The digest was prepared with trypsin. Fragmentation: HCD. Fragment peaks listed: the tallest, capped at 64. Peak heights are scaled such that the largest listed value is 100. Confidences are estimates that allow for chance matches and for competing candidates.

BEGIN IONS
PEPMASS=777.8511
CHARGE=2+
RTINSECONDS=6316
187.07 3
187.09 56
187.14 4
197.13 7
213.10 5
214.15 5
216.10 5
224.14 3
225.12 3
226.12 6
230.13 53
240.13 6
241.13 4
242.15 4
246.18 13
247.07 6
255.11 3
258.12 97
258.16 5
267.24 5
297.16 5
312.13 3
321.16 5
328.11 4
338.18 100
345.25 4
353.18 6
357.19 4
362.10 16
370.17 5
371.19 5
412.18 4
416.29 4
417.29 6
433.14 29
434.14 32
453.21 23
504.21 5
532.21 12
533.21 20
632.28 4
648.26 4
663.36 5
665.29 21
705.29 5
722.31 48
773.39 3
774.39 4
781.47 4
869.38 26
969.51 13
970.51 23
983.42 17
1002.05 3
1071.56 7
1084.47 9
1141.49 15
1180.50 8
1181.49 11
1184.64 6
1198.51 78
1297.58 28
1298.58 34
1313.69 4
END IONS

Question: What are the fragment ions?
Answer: internal TN at 216.10; a2 at 230.13; b2 at 258.12; y2-NH3 at 321.16; internal PDD at 328.11; y2 at 338.18; b3 at 357.19; y3 at 453.21; y5-NH3 at 648.26; y5 at 665.29; y6-NH3 at 705.29; y6 at 722.31; y7 at 869.38; y8 at 983.42; y9 at 1084.47; y10 at 1141.49; y11-H2O at 1180.50; y11-NH3 at 1181.49; y11 at 1198.51; y12 at 1297.58; y12 isotope at 1298.58

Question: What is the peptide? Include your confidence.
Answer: AWVGGTNFGPDDYR
How sure: 99%